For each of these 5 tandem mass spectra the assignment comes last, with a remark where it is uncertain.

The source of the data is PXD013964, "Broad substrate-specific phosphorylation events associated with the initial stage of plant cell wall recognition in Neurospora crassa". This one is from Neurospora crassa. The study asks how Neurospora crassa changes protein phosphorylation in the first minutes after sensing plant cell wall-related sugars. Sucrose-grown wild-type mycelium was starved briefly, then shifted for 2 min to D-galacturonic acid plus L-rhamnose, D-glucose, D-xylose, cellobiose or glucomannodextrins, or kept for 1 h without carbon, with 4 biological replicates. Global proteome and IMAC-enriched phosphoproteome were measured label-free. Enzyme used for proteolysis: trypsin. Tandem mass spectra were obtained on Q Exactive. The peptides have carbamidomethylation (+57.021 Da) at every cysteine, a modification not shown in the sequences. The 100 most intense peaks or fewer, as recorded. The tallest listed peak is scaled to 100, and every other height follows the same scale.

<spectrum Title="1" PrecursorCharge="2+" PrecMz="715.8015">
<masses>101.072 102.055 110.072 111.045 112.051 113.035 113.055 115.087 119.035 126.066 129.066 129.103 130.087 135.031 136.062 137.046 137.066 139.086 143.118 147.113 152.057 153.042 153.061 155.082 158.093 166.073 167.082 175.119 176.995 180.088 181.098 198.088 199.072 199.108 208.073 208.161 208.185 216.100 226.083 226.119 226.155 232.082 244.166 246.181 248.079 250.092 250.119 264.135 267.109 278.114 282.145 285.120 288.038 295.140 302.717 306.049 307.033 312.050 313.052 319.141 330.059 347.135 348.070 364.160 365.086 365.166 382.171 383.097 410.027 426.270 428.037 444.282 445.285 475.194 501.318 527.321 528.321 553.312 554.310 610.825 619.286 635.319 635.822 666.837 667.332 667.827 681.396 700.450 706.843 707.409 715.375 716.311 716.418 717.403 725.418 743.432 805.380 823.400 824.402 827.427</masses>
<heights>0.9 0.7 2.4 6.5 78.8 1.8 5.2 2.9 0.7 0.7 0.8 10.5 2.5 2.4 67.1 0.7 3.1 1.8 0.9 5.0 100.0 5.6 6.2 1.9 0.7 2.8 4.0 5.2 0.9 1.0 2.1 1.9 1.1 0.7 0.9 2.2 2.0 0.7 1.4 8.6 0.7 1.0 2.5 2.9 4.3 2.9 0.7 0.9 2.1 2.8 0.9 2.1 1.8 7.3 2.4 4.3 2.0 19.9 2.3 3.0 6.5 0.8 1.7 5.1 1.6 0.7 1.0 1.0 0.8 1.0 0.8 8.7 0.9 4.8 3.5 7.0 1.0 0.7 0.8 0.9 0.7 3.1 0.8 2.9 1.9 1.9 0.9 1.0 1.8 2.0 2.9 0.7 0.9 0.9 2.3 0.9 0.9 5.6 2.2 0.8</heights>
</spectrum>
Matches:
  QSS[Phospho]PQPTT[Phospho]PTVK (0.75)
  QS[Phospho]SPQPTT[Phospho]PTVK (0.10)
These differ only in where the modification sits.
Ions assigned, assuming the first: 101.072 is a1, 129.103 is y1-H2O, 130.087 is y1-NH3, 147.113 is y1, 198.088 is b2-H2O, 199.072 is b2-NH3, 216.100 is b2, 246.181 is y2, 285.120 is b3-H3PO4, 365.086 is b3-H2O, 382.171 is b4-H3PO4, 383.097 is b3, 426.270 is y4-H2O, 444.282 is y4, 445.285 is y4 isotope, 527.321 is y5-H3PO4, 528.321 is y5-H3PO4 isotope, 725.418 is y7-H3PO4, 805.380 is y7-H2O, 823.400 is y7, 824.402 is y7 isotope

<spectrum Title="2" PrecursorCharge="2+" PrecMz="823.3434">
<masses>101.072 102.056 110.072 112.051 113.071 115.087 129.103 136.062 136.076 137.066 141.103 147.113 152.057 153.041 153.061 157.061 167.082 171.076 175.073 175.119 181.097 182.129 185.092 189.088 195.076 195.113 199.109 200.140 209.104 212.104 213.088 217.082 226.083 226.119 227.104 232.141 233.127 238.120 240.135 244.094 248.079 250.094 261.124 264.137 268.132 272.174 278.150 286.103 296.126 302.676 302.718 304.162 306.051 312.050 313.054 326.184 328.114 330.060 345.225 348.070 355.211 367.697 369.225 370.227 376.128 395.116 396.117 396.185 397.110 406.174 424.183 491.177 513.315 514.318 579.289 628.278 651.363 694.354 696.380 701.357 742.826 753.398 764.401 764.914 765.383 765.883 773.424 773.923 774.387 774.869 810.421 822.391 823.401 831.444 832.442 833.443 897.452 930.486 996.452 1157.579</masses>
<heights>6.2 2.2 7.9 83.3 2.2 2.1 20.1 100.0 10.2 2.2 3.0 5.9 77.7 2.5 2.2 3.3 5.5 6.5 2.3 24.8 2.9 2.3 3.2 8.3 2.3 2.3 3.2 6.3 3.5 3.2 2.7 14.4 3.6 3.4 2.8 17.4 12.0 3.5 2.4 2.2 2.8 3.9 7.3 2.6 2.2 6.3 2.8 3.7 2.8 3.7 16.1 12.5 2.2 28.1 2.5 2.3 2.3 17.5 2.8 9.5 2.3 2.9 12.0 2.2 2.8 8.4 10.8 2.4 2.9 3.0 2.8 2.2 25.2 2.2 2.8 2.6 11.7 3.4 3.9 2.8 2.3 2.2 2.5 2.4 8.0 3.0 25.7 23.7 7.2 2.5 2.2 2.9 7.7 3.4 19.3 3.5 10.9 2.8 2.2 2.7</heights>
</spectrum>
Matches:
  TDSSPYSNNS[Phospho]PALGR (0.98)
Calculated monoisotopic mass: 1644.6781 Da
Ions assigned: 136.076 is immonium Y, 175.119 is y1, 189.088 is a2, 217.082 is b2, 232.141 is y2, 286.103 is b3-H2O, 345.225 is y3, 513.315 is y5, 514.318 is y5 isotope, 579.289 is y11-H3PO4++, 628.278 is y11++, 696.380 is y7-H3PO4, 810.421 is y8-H3PO4, 897.452 is y9-H3PO4, 1157.579 is y11-H3PO4

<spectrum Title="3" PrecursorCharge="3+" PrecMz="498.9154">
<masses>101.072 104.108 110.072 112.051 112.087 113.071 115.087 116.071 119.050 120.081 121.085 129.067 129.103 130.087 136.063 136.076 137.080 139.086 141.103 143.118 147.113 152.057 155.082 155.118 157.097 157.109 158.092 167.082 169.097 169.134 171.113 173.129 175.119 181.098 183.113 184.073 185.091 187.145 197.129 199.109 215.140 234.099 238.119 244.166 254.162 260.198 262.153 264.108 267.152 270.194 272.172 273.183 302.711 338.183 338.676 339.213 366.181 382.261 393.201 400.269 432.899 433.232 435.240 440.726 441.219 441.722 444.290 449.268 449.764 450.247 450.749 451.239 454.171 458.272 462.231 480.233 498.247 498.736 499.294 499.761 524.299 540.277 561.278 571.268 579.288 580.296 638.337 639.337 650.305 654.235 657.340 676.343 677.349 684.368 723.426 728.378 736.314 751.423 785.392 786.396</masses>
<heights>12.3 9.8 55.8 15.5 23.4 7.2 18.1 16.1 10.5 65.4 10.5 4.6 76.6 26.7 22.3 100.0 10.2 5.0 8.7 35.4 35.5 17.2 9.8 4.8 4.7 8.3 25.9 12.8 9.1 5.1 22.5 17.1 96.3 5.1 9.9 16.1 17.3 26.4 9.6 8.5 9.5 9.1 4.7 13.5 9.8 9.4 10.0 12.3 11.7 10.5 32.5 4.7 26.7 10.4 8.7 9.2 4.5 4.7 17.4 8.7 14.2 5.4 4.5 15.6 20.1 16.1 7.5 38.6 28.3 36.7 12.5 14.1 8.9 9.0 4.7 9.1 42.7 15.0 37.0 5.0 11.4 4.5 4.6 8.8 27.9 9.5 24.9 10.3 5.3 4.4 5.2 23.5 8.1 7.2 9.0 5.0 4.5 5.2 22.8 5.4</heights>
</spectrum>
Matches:
  KASQS[Phospho]PESGVVVAR (0.60)
  KASQSPES[Phospho]GVVVAR (0.20)
  KAS[Phospho]QSPESGVVVAR (0.10)
These differ only in where the modification sits.
Ions assigned, assuming the first: 101.072 is immonium Q, 112.087 is immonium R-NH3, 157.109 is y1-H2O, 158.092 is y1-NH3, 175.119 is y1, 183.113 is b2-NH3, 444.290 is y4

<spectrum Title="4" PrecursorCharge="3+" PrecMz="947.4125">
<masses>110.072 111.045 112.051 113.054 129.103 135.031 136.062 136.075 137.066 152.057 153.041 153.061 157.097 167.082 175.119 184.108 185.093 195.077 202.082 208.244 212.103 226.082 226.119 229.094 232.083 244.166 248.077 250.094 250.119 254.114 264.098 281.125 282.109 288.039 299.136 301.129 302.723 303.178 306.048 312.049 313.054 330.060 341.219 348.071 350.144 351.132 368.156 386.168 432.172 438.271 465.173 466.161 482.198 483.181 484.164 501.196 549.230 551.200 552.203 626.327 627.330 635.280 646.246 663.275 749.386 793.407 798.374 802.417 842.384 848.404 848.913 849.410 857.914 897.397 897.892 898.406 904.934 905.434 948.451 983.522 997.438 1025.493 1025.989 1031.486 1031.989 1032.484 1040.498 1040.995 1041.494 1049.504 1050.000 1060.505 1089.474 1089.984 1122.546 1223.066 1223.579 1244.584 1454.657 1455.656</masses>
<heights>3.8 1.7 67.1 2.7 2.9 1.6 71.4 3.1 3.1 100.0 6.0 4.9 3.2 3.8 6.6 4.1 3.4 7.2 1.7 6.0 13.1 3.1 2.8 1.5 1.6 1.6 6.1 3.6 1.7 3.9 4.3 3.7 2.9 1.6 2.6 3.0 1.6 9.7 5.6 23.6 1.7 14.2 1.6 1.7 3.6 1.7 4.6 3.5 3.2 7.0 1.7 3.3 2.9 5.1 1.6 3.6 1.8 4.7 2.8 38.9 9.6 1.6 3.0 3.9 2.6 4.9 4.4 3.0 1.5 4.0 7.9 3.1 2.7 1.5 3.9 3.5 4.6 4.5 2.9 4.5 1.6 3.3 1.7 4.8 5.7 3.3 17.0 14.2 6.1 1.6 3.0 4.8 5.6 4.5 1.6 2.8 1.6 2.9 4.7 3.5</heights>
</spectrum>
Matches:
  NPSSNYPSSPQQQGGTSSRSS[Phospho]PPEQR (0.55)
  NPSSNYPSSPQQQGGTSSRS[Phospho]SPPEQR (0.10)
  NPSSNYPSSPQQQGGTSS[Phospho]RSSPPEQR (0.10)
  NPSSNYPSSPQQQGGTS[Phospho]SRSSPPEQR (0.05)
These differ only in where the modification sits.
Ions assigned, assuming the first: 136.075 is immonium Y, 175.119 is y1, 184.108 is a2, 195.077 is b2-NH3, 212.103 is b2, 281.125 is b3-H2O, 282.109 is b3-NH3, 299.136 is b3, 303.178 is y2, 368.156 is b4-H2O, 386.168 is b4, 432.172 is y7-NH3++, 482.198 is b5-H2O, 483.181 is b5-NH3, 549.230 is PSSNY internal, 626.327 is y5, 627.330 is y5 isotope, 635.280 is a6, 646.246 is b6-NH3, 663.275 is b6, 904.934 is y17-H3PO4++, 905.434 is y17-H3PO4++ isotope, 997.438 is y18++, 1040.498 is y20-H3PO4++, 1040.995 is y20-H3PO4++ isotope, 1041.494 is y20-H3PO4++ 2nd isotope, 1089.474 is y20++, 1089.984 is y20++ isotope

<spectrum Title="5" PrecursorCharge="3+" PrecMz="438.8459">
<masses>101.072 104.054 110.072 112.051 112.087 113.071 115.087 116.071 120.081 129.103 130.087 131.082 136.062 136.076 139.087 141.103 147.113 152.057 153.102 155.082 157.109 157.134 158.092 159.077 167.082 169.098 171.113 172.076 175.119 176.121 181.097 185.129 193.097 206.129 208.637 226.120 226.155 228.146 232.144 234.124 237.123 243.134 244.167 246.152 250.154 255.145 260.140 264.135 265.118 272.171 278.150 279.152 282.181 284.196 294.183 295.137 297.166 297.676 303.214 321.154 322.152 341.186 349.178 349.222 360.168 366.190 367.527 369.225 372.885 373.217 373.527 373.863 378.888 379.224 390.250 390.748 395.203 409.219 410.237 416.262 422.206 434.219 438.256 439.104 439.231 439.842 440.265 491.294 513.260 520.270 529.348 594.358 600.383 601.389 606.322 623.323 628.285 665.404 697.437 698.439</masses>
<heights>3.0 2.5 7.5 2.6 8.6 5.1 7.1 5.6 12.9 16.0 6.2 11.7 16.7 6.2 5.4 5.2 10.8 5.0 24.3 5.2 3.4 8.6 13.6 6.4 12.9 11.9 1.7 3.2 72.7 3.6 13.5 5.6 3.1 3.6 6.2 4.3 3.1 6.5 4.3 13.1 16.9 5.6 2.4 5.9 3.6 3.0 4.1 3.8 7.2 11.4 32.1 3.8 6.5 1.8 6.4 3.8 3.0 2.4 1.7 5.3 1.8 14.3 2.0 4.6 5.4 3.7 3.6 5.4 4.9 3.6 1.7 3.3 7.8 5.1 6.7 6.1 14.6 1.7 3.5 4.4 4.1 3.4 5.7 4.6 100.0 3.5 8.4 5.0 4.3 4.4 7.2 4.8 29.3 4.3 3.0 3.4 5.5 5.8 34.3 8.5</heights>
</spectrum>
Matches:
  RAS[Phospho]S[Phospho]FDTSKR (0.99)
Calculated monoisotopic mass: 1313.5166 Da
Ions assigned: 112.087 is immonium R-NH3, 120.081 is immonium F, 157.109 is y1-H2O, 158.092 is y1-NH3, 175.119 is y1, 176.121 is y1 isotope, 228.146 is b2, 246.152 is y4++, 297.166 is b3-H3PO4, 303.214 is y2, 390.250 is y3, 491.294 is y4, 606.322 is y5